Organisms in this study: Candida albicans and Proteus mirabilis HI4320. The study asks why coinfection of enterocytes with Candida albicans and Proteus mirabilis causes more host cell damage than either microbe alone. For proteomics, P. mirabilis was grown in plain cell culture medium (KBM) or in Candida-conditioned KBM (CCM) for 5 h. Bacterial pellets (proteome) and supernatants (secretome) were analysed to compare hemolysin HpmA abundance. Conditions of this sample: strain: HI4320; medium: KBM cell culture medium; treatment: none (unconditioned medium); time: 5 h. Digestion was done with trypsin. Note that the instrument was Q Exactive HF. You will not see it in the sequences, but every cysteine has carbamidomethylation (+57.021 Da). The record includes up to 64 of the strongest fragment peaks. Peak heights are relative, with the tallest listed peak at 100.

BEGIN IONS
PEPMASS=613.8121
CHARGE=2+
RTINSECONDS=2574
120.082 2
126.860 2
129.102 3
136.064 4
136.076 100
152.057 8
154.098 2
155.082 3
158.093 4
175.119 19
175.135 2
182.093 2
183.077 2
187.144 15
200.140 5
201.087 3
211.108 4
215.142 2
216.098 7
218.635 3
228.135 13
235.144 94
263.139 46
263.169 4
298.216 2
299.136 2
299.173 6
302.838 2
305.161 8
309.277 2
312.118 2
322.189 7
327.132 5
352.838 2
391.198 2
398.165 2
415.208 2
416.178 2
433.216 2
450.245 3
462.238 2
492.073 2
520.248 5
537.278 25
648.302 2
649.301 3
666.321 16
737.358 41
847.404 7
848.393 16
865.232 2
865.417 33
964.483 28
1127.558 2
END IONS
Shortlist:
* VYVQAESQFR (prob. 99%)
Molecular formula: C55H83N15O17; Theoretical neutral mass: 1225.6091 Da; Bond coverage: 9 of 9; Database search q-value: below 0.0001; Protein's organism: Proteus mirabilis; Order not fixed by the main ion series: none
What each peak is:
136.076	imm. Y
235.144	a2
263.139	b2
737.358	y6
865.417	y7
964.483	y8
537.278	y4
175.119	y1
848.393	y7-17
666.321	y5
228.135	VQ internal
305.161	y2-17
847.404	y7-18
216.098	SQ internal
322.189	y2
299.173	VQA internal
200.140	VQ-28 internal
520.248	y4-17
158.093	y1-17
450.245	y3
649.301	y5-17
201.087	AE internal
433.216	y7^2+
120.082	imm. F
183.077	AE-18 internal
391.198	YVQ internal
1127.558	y9
462.238	YVQA internal
416.178	QAES internal